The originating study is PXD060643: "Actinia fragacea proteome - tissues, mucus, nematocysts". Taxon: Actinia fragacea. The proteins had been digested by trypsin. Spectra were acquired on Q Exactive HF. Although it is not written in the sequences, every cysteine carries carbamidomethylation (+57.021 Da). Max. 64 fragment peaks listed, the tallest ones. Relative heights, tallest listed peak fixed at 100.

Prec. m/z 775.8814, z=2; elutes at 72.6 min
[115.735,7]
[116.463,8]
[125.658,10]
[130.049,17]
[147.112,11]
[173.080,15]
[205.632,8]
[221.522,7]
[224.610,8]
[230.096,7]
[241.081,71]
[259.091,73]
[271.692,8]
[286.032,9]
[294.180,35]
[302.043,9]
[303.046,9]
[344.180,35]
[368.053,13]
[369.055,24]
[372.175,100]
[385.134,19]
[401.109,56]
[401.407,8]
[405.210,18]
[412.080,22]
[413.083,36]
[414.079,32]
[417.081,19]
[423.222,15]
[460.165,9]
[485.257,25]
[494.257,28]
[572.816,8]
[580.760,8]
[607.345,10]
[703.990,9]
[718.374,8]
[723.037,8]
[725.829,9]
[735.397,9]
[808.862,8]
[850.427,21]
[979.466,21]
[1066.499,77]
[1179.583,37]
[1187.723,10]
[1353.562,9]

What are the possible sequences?
[Acetyl]-SELLSEDQIAEFK, high

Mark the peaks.
b1 130.05
y1 147.11
b2-18 241.08
b2 259.09
y2 294.18
a3 344.18
b3 372.18
y3-18 405.21
y3 423.22
int SEDQ 460.17
b4 485.26
y4 494.26
y5 607.35
y6-17 718.37
y6 735.40
y7 850.43
y8 979.47
y9 1066.50
y10 1179.58

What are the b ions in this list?
b1, b2, b3 and b4.

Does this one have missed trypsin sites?
Missed cleavages: none.

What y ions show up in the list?
y1, y2, y3, y4, y5, y6, y7, y8, y9 and y10.

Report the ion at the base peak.
The ion observed at m/z 372.175 is b3. It represents the first 3 residues (SEL), charge 1+.